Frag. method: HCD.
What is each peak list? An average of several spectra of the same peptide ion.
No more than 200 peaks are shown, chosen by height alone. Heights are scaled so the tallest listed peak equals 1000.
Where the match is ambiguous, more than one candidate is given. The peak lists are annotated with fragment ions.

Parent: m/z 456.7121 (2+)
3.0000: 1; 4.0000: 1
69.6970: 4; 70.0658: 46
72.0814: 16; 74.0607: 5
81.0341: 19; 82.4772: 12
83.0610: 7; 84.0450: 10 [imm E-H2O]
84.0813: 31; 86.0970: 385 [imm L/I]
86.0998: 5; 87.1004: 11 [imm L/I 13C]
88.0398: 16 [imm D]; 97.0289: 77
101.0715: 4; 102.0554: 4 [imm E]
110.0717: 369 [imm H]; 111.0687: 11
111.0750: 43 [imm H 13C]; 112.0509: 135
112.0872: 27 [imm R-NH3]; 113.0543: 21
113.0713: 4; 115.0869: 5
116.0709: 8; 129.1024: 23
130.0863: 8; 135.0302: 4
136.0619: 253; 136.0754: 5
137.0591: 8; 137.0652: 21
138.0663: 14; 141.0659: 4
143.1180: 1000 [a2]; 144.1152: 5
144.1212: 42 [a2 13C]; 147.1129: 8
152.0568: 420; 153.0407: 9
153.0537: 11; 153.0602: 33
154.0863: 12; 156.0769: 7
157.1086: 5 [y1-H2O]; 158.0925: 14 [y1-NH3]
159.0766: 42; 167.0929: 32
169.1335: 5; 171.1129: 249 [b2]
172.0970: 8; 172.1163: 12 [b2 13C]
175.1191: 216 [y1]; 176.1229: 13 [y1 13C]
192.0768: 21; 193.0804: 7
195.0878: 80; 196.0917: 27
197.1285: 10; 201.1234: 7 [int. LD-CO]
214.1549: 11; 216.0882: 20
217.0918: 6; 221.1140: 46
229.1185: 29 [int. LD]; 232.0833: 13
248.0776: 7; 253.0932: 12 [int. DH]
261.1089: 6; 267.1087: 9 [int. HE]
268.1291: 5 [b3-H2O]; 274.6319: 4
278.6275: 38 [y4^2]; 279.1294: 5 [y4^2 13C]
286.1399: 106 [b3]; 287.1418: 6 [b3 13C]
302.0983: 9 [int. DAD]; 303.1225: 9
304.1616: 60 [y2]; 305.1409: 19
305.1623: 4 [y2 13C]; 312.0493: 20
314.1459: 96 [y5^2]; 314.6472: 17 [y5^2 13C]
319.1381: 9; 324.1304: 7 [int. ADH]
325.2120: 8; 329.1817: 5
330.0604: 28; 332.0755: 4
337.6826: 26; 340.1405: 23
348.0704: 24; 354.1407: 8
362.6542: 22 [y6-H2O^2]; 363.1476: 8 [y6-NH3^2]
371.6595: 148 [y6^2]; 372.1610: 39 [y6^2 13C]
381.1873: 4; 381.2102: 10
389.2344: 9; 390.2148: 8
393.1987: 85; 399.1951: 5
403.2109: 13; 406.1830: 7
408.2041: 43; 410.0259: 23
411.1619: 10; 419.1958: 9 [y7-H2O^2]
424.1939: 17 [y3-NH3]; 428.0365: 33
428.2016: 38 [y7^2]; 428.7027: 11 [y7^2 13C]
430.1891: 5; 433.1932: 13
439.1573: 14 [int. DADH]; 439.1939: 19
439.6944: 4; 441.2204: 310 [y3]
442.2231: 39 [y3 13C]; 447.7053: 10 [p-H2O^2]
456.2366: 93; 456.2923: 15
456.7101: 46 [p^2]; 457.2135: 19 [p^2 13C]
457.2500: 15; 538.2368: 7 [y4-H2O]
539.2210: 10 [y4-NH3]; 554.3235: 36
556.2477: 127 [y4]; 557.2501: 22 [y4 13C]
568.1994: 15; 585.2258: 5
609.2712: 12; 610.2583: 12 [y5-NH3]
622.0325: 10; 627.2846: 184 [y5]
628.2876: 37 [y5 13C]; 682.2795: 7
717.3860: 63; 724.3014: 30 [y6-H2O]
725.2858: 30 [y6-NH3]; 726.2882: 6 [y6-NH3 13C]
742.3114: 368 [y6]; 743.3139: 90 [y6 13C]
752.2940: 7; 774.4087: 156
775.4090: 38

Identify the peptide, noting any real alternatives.
* GLDADHER: 99%

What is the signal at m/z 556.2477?
m/z 556.2477 is y4: the last 4 residues (DHER), charge 1+.

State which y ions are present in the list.
y1, y2, y3, y4, y5, y6 and y7.

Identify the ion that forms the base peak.
m/z 143.1180 is due to a2, that is, the first 2 residues (GL), charge 1+, minus CO.